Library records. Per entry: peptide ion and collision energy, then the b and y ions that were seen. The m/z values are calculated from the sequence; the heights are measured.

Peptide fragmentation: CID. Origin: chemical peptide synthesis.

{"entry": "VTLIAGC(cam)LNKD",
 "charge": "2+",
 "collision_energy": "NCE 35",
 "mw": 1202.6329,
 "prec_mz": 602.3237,
 "mz": [1070.603, 1003.524, 942.508, 890.440, 828.465, 777.356, 715.381, 706.319, 649.297, 555.350, 552.790, 535.805, 502.266, 498.329, 489.267, 445.724, 427.292, 376.183, 314.207, 262.140, 201.123],
 "relInt": [2.86, 25.71, 40.01, 34.28, 20.00, 100.00, 17.14, 85.73, 11.43, 17.14, 8.57, 57.14, 22.86, 51.43, 11.43, 5.71, 48.57, 14.28, 14.28, 17.14, 8.57],
 "ion": ["b10", "y9", "b9", "y8", "b8", "y7", "b7", "y6", "y5", "b6", "y10^2+", "b10^2+", "y9^2+", "b5", "y4", "y8^2+", "b4", "y3", "b3", "y2", "b2"]}

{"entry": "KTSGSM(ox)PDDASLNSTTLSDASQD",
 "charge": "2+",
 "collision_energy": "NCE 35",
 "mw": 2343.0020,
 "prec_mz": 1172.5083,
 "mz": [1138.486, 1105.990, 1093.447, 1041.960, 1024.443, 1006.415, 998.444, 962.926, 937.411, 935.378, 905.412, 861.896, 836.363, 820.351, 805.354, 754.830, 735.316, 705.324, 704.306, 660.790, 622.231, 608.271, 603.769, 535.199, 461.235, 420.173, 374.203, 349.135],
 "relInt": [74.02, 81.98, 62.01, 20.00, 46.00, 100.00, 38.99, 25.00, 25.00, 75.00, 7.00, 6.00, 41.99, 38.99, 4.00, 5.00, 37.99, 3.00, 2.00, 1.00, 71.00, 60.01, 13.00, 17.00, 7.00, 8.00, 2.00, 8.00],
 "ion": ["y11", "b22^2+", "b11", "b21^2+", "y10", "b10", "b20^2+", "b19^2+", "y9", "b9", "b18^2+", "b17^2+", "y8", "b8", "b16^2+", "b15^2+", "y7", "b7", "b14^2+", "b13^2+", "y6", "b6", "b12^2+", "y5", "b5", "y4", "b4", "y3"]}

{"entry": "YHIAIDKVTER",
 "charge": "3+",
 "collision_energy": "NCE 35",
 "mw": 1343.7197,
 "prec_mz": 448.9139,
 "mz": [841.457, 747.400, 713.362, 632.373, 598.335, 591.336, 585.811, 522.806, 521.290, 504.278, 485.251, 470.766, 466.264, 430.745, 421.232, 414.214, 405.209, 374.203, 316.690, 304.162, 301.130, 252.642, 175.119],
 "relInt": [4.88, 4.88, 14.64, 4.88, 12.19, 24.39, 9.75, 100.00, 4.88, 34.16, 7.32, 7.32, 29.27, 12.19, 12.19, 19.51, 39.01, 9.75, 14.64, 7.32, 65.87, 2.44, 9.75],
 "ion": ["b7", "y6", "b6", "y5", "b5", "y10^2+", "b10^2+", "y9^2+", "b9^2+", "y4", "b4", "b8^2+", "y8^2+", "y7^2+", "b7^2+", "b3", "y3", "y6^2+", "y5^2+", "y2", "b2", "y4^2+", "y1"]}

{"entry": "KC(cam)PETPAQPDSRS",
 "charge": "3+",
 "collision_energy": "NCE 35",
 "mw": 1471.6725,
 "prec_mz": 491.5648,
 "mz": [912.424, 784.366, 689.321, 684.322, 672.796, 616.276, 606.272, 592.781, 562.756, 561.263, 515.228, 505.242, 479.733, 464.210, 456.716, 429.209, 392.687, 386.186, 357.168, 349.183, 345.164, 308.642, 289.133, 281.135, 262.151],
 "relInt": [9.00, 10.00, 7.00, 3.00, 8.00, 22.00, 6.00, 8.00, 22.00, 75.98, 4.00, 3.00, 30.00, 14.00, 100.00, 15.00, 18.01, 2.00, 4.00, 5.00, 6.00, 2.00, 4.00, 35.01, 2.00],
 "ion": ["b8", "b7", "y6", "b12^2+", "y12^2+", "b5", "b11^2+", "y11^2+", "b10^2+", "y5", "b4", "b9^2+", "y9^2+", "y4", "b8^2+", "y8^2+", "b7^2+", "b3", "b6^2+", "y3", "y6^2+", "b5^2+", "b2", "y5^2+", "y2"]}

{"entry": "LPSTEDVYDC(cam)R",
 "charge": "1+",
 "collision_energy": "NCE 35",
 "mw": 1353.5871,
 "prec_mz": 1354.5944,
 "mz": [1241.510, 1180.483, 1144.458, 1057.426, 1020.452, 905.425, 827.335, 742.362, 712.308, 643.293, 613.240],
 "relInt": [2.00, 2.00, 100.00, 6.00, 3.00, 1.00, 16.00, 1.00, 52.00, 2.00, 2.00],
 "ion": ["y10", "b10", "y9", "y8", "b9", "b8", "y6", "b7", "y5", "b6", "y4"]}

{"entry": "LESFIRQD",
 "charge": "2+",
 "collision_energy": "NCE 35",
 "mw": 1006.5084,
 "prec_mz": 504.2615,
 "mz": [894.432, 874.478, 765.389, 746.420, 678.357, 590.318, 531.289, 477.234, 447.719, 437.743, 418.204, 383.198, 373.713, 339.682, 330.166, 262.103, 243.134],
 "relInt": [4.00, 1.00, 100.00, 10.00, 14.00, 7.00, 18.99, 6.00, 2.00, 16.00, 28.00, 3.00, 5.00, 14.00, 8.00, 4.00, 45.00],
 "ion": ["y7", "b7", "y6", "b6", "y5", "b5", "y4", "b4", "y7^2+", "b7^2+", "y3", "y6^2+", "b6^2+", "y5^2+", "b3", "y2", "b2"]}

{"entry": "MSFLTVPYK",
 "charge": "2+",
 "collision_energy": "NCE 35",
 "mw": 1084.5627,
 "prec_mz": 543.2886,
 "mz": [954.529, 939.464, 867.497, 720.429, 679.348, 607.345, 580.280, 506.297, 479.232, 477.768, 434.252, 407.229, 366.148, 310.176, 219.080],
 "relInt": [39.99, 10.00, 99.02, 52.98, 18.01, 100.00, 17.00, 56.01, 31.01, 2.00, 25.00, 64.99, 24.00, 1.00, 18.01],
 "ion": ["y8", "b8", "y7", "y6", "b6", "y5", "b5", "y4", "b4", "y8^2+", "y7^2+", "y3", "b3", "y2", "b2"]}

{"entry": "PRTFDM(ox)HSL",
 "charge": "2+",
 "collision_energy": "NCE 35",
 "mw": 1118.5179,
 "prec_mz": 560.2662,
 "mz": [901.398, 866.371, 765.324, 764.340, 618.255, 617.304, 503.228, 502.277, 494.719, 451.203, 356.193, 355.209, 254.161, 219.134],
 "relInt": [14.48, 5.26, 6.58, 17.10, 15.78, 63.13, 55.27, 2.63, 100.00, 44.73, 6.58, 1.32, 10.53, 6.58],
 "ion": ["b7", "y7", "y6", "b6", "y5", "b5", "y4", "b4", "b8^2+", "b7^2+", "y3", "b3", "b2", "y2"]}

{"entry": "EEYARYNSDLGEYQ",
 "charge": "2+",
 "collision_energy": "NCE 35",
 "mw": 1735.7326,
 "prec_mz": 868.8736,
 "mz": [1590.671, 1478.655, 1427.607, 1315.591, 1298.565, 1244.554, 1241.543, 1128.459, 1088.453, 1013.432, 926.400, 925.390, 812.357, 811.347, 804.352, 795.839, 739.831, 724.315, 714.307, 658.299, 649.294, 621.275, 609.288, 496.204, 493.193, 439.182, 422.156, 310.140],
 "relInt": [32.01, 3.00, 93.02, 7.00, 21.00, 11.00, 100.00, 43.99, 14.00, 23.00, 39.99, 13.00, 24.00, 23.00, 5.00, 58.01, 14.00, 17.00, 39.99, 2.00, 23.00, 1.00, 26.00, 31.01, 2.00, 2.00, 4.00, 47.00],
 "ion": ["b13", "y12", "b12", "y11", "b11", "y10", "b10", "b9", "y9", "b8", "b7", "y8", "b6", "y7", "y13^2+", "b13^2+", "y12^2+", "y6", "b12^2+", "y11^2+", "b5", "b10^2+", "y5", "y4", "b4", "y3", "b3", "y2"]}